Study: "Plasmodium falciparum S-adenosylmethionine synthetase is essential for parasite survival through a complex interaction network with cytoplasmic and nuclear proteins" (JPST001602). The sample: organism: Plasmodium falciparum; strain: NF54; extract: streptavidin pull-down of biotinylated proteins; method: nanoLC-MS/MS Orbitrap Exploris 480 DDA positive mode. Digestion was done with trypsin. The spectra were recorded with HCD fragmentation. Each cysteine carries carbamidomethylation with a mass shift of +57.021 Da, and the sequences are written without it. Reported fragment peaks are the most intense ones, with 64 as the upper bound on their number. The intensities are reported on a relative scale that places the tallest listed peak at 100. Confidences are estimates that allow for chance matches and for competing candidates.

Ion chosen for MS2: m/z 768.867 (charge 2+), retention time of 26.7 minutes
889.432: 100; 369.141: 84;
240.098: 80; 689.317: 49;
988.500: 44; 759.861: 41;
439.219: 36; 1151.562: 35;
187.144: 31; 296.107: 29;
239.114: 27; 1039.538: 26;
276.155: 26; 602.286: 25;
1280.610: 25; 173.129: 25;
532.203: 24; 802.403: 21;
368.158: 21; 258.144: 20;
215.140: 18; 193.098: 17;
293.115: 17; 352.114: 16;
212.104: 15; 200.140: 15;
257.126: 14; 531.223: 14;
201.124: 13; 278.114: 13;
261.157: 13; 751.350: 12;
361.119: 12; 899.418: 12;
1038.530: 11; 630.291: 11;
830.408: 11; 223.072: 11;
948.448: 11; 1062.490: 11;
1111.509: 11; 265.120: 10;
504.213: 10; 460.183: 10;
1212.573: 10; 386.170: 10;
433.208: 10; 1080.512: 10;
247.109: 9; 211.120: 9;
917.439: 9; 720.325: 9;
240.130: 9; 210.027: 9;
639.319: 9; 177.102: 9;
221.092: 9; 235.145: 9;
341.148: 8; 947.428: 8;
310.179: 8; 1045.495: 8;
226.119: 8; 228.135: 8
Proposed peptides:
1. QQEYVSLSYYEK (0.99)
Modifications: none | Molecular formula: C70H101N15O24 | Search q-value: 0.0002
Peak annotations:
y(2) 276.16
y(3) 439.22
y(4) 602.29
y(5) 689.32
y(6) 802.40
y(7) 889.43
y(8) 988.50
y(9) 1151.56
y(10) 1280.61
b(2) 257.13
b(3) 386.17
y(2)-H2O 258.14
b(2)-H2O 239.11
b(2)-NH3 240.10
b(3)-H2O 368.16
b(3)-NH3 369.14
b(4)-H2O 531.22
b(4)-NH3 532.20
b(5)-H2O 630.29
b(7)-H2O 830.41
b(8)-H2O 917.44
b(9)-H2O 1080.51
p-H2O(2+) 759.86
int SL-CO 173.13
int SL 201.12
int EY-CO 265.12
int EY 293.12